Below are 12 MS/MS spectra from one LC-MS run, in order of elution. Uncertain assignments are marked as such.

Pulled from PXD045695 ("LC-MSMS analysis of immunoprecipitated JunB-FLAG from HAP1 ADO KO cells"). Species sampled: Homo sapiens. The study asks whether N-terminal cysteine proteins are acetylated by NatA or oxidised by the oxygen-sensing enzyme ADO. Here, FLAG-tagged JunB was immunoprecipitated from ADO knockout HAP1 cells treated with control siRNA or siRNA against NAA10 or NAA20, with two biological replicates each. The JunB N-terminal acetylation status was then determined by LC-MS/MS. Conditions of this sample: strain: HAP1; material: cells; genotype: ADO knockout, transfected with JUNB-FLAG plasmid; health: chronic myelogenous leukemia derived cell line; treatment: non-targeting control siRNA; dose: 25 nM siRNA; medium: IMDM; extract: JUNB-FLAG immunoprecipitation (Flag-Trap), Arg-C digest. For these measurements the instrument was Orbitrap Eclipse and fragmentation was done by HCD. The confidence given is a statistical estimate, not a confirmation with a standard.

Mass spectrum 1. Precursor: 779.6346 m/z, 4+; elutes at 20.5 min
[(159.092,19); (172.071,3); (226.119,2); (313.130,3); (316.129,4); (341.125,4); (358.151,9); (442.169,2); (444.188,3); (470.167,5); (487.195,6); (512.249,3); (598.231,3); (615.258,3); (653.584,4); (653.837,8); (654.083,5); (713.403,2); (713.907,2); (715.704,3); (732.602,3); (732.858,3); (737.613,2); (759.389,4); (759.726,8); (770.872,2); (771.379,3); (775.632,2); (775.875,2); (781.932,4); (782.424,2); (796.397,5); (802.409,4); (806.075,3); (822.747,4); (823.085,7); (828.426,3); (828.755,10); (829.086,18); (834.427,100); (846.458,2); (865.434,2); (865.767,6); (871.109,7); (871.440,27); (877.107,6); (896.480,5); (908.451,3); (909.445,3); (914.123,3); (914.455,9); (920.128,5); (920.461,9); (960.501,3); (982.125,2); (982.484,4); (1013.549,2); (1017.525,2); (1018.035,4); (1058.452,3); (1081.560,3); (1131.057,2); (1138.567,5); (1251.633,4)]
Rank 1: GNWEQPQNQNQTQHKQRPQATAEQIR
Certainty: 0.90
Calculated monoisotopic mass: 3114.5092 Da; Backbone bonds with an ion: 12 of 25; Species: Homo sapiens
Ion assignments: 1013.549 -> y9; 713.403 -> y12++; 781.932 -> y13++; 896.480 -> y15++; 960.501 -> y16++; 1017.525 -> y17++; 1081.560 -> y18++; 1138.567 -> y19++; 759.389 -> y19+++; 834.427 -> y21+++; 877.107 -> y22+++; 920.128 -> y23+++; 172.071 -> b2; 358.151 -> b3; 487.195 -> b4; 615.258 -> b5; 341.125 -> b3-NH3; 470.167 -> b4-NH3; 598.231 -> b5-NH3; 226.119 -> internal-QP; 316.129 -> internal-WE; 444.188 -> internal-WEQ; 159.092 -> immonium W; 713.907 -> y12++ iso1; 759.726 -> y19+++ iso1; 920.461 -> y23+++ iso1; 1018.035 -> y17++ iso1

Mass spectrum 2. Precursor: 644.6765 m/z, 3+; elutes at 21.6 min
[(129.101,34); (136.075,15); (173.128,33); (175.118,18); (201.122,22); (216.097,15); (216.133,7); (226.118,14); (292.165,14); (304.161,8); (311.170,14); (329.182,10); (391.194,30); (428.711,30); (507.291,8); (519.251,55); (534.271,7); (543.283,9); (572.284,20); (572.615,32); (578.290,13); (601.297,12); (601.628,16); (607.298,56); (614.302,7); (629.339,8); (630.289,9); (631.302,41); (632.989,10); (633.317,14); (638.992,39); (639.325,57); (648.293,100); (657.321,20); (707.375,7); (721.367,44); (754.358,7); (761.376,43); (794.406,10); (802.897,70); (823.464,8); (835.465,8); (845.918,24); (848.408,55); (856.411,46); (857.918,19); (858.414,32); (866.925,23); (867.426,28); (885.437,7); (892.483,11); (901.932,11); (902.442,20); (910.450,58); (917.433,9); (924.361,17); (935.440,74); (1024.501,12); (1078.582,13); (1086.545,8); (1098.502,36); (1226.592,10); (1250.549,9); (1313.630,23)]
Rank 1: KLALQKNVIC(+57.02)DKC(+57.02)EGR
Certainty: 0.90
Calculated monoisotopic mass: 1931.0081 Da; Backbone bonds with an ion: 4 of 15; Species: Homo sapiens
Ion assignments: 175.118 -> y1; 924.361 -> y7; 1250.549 -> y10; 845.918 -> y14++; 631.302 -> y5-H2O; 638.992 -> precursor-NH3+++; 639.325 -> precursor-NH3+++ iso1

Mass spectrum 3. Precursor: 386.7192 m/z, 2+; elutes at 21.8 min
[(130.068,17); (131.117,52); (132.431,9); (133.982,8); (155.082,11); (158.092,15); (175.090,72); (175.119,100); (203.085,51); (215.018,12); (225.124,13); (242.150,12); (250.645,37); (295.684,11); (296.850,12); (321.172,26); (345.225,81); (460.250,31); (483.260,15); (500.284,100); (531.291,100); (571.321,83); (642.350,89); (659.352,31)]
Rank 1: LQADGLR
Certainty: 0.99
Calculated monoisotopic mass: 771.4239 Da; Backbone bonds with an ion: 5 of 6
Ion assignments: 175.119 -> y1; 345.225 -> y3; 460.250 -> y4; 531.291 -> y5; 659.352 -> y6; 242.150 -> b2; 158.092 -> y1-NH3; 321.172 -> y6-H2O++; 225.124 -> b2-NH3

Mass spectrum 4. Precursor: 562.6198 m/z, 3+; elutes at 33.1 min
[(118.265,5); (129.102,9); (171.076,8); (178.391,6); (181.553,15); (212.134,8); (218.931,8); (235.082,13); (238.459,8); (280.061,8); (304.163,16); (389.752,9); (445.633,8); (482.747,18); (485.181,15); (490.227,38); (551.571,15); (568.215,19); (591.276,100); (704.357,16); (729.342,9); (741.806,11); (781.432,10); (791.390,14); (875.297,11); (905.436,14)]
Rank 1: NPNKLDVNSLTGEER
Certainty: 0.90
Calculated monoisotopic mass: 1684.8380 Da; Backbone bonds with an ion: 6 of 14; Species: Homo sapiens
Ion assignments: 304.163 -> y2; 490.227 -> y4; 591.276 -> y5; 704.357 -> y6; 791.390 -> y7; 905.436 -> y8; 482.747 -> b9-H2O++

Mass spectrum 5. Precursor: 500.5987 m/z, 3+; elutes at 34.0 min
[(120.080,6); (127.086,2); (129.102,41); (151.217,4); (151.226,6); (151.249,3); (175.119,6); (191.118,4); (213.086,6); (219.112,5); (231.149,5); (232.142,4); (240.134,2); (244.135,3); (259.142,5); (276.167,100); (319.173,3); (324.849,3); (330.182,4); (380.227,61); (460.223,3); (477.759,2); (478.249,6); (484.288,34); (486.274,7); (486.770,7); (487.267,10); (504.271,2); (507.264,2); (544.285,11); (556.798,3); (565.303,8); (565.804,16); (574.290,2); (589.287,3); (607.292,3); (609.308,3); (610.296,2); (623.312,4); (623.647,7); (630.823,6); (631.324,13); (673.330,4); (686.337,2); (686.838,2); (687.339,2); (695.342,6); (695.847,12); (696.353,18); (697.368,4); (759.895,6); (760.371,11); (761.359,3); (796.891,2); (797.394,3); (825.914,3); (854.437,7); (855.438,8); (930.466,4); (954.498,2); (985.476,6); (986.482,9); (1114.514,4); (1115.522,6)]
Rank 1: AAVAASVGLSEGPAGSR
Certainty: 0.90
Calculated monoisotopic mass: 1498.7740 Da; Backbone bonds with an ion: 7 of 16; Species: Homo sapiens
Ion assignments: 175.119 -> y1; 319.173 -> y3; 487.267 -> y5; 244.135 -> y5++; 544.285 -> y6; 673.330 -> y7; 760.371 -> y8; 930.466 -> y10; 855.438 -> y9-H2O

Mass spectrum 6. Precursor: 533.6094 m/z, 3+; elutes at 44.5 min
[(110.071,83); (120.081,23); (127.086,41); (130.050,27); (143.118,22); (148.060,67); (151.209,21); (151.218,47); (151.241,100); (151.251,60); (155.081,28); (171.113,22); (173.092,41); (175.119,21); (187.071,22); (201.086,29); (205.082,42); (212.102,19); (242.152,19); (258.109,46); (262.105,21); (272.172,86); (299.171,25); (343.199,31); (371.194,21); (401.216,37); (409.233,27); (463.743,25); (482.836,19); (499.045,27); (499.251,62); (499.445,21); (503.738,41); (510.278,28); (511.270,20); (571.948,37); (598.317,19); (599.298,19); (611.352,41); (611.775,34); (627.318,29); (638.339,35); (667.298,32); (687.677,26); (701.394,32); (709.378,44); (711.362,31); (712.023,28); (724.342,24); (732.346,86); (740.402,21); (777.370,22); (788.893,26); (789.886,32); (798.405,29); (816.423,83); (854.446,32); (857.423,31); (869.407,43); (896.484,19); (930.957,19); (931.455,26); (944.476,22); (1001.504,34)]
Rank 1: AEGLQVGQDARVLGGE
Certainty: 0.99
Calculated monoisotopic mass: 1597.8060 Da; Backbone bonds with an ion: 11 of 15; Species: Homo sapiens
Ion assignments: 148.060 -> y1; 205.082 -> y2; 262.105 -> y3; 701.394 -> y7; 816.423 -> y8; 944.476 -> y9; 1001.504 -> y10; 201.086 -> b2; 258.109 -> b3; 371.194 -> b4; 499.251 -> b5; 598.317 -> b6; 130.050 -> y1-H2O; 187.071 -> y2-H2O; 798.405 -> y8-H2O; 463.743 -> y9-H2O++; 173.092 -> a2; 343.199 -> a4; 299.171 -> internal-GLQ

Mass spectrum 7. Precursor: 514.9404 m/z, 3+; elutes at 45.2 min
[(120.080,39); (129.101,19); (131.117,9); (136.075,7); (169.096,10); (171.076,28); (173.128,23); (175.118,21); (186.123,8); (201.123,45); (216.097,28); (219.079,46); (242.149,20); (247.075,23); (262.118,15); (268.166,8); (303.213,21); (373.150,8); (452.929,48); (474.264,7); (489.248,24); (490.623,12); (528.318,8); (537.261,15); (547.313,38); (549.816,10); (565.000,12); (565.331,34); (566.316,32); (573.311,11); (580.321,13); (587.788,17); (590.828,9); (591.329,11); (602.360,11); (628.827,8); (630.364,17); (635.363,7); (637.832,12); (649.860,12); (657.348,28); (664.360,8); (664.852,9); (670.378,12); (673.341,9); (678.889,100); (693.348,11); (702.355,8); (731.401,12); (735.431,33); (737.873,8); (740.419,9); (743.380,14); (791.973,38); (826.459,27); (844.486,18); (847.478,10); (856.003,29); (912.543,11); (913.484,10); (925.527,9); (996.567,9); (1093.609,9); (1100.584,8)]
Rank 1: SQFSPAVFVYKGGR
Certainty: 0.99
Calculated monoisotopic mass: 1541.7991 Da; Backbone bonds with an ion: 8 of 13
Ion assignments: 175.118 -> y1; 580.321 -> y5; 826.459 -> y7; 925.527 -> y8; 996.567 -> y9; 1093.609 -> y10; 547.313 -> y10++; 590.828 -> y11++; 664.360 -> y12++; 216.097 -> b2; 120.080 -> immonium F; 136.075 -> immonium Y; 591.329 -> y11++ iso1

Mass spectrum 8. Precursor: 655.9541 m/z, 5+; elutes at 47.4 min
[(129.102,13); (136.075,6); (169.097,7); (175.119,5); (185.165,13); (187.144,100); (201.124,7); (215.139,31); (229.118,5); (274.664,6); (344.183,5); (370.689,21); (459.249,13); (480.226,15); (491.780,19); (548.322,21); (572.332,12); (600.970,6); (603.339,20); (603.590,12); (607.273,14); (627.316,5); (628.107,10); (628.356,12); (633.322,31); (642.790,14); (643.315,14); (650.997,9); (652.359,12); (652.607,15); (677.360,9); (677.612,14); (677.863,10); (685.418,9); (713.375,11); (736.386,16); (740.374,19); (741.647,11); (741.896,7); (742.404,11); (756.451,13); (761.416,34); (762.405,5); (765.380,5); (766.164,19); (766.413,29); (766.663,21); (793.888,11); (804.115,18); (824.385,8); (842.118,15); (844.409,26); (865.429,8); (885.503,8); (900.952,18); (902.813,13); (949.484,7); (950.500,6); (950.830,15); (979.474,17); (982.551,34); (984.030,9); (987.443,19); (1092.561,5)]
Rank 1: TIVITSHPGQIVKHGDIKC(+57.02)VLNEGMPIYR
Certainty: 0.90
Calculated monoisotopic mass: 3274.7319 Da; Backbone bonds with an ion: 12 of 28; Species: Homo sapiens
Ion assignments: 175.119 -> y1; 548.322 -> y4; 274.664 -> y4++; 736.386 -> y6; 865.429 -> y7; 979.474 -> y8; 1092.561 -> y9; 740.374 -> y12++; 677.360 -> y17+++; 842.118 -> y22+++; 950.500 -> y25+++; 215.139 -> b2; 756.451 -> b14++; 187.144 -> a2; 652.359 -> precursor-H2O^5; 136.075 -> immonium Y; 950.830 -> y25+++ iso1

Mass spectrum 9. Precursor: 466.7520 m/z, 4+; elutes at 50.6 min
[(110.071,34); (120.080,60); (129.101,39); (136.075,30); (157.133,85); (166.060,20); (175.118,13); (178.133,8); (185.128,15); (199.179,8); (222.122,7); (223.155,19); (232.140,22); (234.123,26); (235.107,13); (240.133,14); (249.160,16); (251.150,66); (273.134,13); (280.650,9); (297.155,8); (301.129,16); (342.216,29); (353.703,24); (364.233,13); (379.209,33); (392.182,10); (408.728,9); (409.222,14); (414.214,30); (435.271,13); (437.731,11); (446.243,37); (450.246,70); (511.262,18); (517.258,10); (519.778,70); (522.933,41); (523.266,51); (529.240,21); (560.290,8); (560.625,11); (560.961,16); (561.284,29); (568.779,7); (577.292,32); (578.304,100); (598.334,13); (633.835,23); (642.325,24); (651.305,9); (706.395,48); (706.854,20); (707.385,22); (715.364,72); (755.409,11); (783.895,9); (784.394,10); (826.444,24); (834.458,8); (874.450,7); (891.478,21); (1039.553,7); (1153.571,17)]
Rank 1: ALLHYLDFGQKQAFGR
Certainty: 0.99
Calculated monoisotopic mass: 1862.9792 Da; Backbone bonds with an ion: 14 of 15; Species: Homo sapiens
Ion assignments: 175.118 -> y1; 232.140 -> y2; 379.209 -> y3; 450.246 -> y4; 578.304 -> y5; 706.395 -> y6; 353.703 -> y6++; 834.458 -> y7; 891.478 -> y8; 446.243 -> y8++; 519.778 -> y9++; 1153.571 -> y10; 577.292 -> y10++; 633.835 -> y11++; 715.364 -> y12++; 783.895 -> y13++; 522.933 -> y13+++; 560.625 -> y14+++; 185.128 -> b2; 435.271 -> b4; 598.334 -> b5; 826.444 -> b7; 409.222 -> y7-NH3++; 874.450 -> y8-NH3; 437.731 -> y8-NH3++; 511.262 -> y9-NH3++; 568.779 -> y10-NH3++; 706.854 -> y12-NH3++; 157.133 -> a2; 223.155 -> internal-LH-CO; 251.150 -> internal-LH; 273.134 -> internal-HY-CO; 301.129 -> internal-HY; 364.233 -> internal-LLH; 392.182 -> internal-YLD; 414.214 -> internal-LHY; 529.240 -> internal-HYLD; 110.071 -> immonium H; 120.080 -> immonium F; 136.075 -> immonium Y; 523.266 -> y13+++ iso1; 560.961 -> y14+++ iso1; 784.394 -> y13++ iso1

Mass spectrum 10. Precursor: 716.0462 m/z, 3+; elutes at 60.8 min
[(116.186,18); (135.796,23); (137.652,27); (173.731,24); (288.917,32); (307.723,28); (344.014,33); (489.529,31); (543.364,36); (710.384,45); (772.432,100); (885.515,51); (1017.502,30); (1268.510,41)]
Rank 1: DQNKYKDAANLLNDALAIR
Certainty: 0.60
Ion assignments: 543.364 -> y5; 772.432 -> y7; 885.515 -> y8; 710.384 -> precursor-NH3+++

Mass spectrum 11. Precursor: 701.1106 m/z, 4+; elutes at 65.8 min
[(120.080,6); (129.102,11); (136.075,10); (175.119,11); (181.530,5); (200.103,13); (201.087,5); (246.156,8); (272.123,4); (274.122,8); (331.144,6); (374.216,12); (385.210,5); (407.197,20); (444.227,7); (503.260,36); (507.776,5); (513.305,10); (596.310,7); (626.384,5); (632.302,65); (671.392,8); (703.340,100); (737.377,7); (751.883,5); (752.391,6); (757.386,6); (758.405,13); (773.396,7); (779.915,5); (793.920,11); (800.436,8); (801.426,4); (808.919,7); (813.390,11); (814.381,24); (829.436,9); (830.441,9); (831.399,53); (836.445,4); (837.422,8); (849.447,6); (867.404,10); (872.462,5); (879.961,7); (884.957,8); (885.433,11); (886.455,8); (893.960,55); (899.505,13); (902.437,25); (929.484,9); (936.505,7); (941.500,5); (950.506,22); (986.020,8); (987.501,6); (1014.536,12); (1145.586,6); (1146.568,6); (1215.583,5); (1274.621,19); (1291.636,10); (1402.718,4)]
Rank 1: LC(+57.02)GLKVEVDMEKIAAEIAQAEEQAR
Certainty: 0.99
Calculated monoisotopic mass: 2800.4099 Da; Backbone bonds with an ion: 22 of 24; Species: Homo sapiens
Ion assignments: 175.119 -> y1; 246.156 -> y2; 374.216 -> y3; 503.260 -> y4; 632.302 -> y5; 703.340 -> y6; 831.399 -> y7; 902.437 -> y8; 1215.583 -> y11; 274.122 -> b2; 331.144 -> b3; 444.227 -> b4; 671.392 -> b6; 800.436 -> b7; 899.505 -> b8; 1014.536 -> b9; 507.776 -> b9++; 1145.586 -> b10; 1274.621 -> b11; 1402.718 -> b12; 758.405 -> b13++; 793.920 -> b14++; 829.436 -> b15++; 893.960 -> b16++; 596.310 -> b16+++; 950.506 -> b17++; 986.020 -> b18++; 813.390 -> y7-H2O; 814.381 -> y7-NH3; 407.197 -> y7-H2O++; 884.957 -> b16-H2O++; 941.500 -> b17-H2O++; 200.103 -> internal-AQ; 201.087 -> internal-AE; 272.123 -> internal-AAE; 385.210 -> internal-IAAE

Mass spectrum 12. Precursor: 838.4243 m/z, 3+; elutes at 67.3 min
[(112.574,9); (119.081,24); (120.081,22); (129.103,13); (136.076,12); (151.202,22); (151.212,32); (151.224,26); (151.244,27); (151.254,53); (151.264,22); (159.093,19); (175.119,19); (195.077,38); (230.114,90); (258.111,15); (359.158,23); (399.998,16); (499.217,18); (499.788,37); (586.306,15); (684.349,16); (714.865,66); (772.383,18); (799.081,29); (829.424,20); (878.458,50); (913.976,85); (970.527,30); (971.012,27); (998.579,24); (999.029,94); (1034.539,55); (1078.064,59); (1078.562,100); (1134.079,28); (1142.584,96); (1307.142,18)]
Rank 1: TQESAGLAVIDWEDWRPVWVR
Certainty: 0.99
Calculated monoisotopic mass: 2512.2499 Da; Backbone bonds with an ion: 10 of 20; Species: Homo sapiens
Ion assignments: 175.119 -> y1; 998.579 -> y7; 499.788 -> y7++; 714.865 -> y10++; 772.383 -> y11++; 878.458 -> y13++; 913.976 -> y14++; 999.029 -> y16++; 1034.539 -> y17++; 1078.064 -> y18++; 1142.584 -> y19++; 230.114 -> b2; 359.158 -> b3; 970.527 -> b10; 1134.079 -> y19-NH3++; 499.217 -> b5-H2O; 258.111 -> internal-QE; 159.093 -> immonium W; 1078.562 -> y18++ iso1